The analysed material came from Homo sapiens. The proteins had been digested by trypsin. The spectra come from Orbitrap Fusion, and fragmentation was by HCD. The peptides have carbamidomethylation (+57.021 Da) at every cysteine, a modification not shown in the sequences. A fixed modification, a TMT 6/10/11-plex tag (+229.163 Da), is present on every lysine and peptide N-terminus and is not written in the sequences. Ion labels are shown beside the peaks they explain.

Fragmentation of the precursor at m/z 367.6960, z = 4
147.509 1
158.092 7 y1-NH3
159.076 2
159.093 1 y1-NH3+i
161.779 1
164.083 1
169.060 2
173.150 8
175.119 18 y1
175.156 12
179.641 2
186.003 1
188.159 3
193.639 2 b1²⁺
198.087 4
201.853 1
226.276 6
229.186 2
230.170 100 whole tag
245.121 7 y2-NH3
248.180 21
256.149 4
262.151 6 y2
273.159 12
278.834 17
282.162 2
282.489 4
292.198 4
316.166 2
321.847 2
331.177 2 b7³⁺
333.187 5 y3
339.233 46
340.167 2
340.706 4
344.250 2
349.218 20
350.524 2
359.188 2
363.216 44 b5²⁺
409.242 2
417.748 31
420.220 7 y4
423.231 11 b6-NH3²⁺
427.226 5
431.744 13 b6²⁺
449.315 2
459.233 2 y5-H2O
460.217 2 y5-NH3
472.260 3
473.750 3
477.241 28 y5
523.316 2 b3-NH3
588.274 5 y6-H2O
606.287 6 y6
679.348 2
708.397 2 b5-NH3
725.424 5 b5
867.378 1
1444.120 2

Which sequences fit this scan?
* RPGANHEGSASR (prob. 99%)

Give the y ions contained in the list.
y1, y2, y3, y4, y5 and y6.

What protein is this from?
Zinc transporter ZIP1 (SLC39A1, Q9NY26), residues 54 to 65.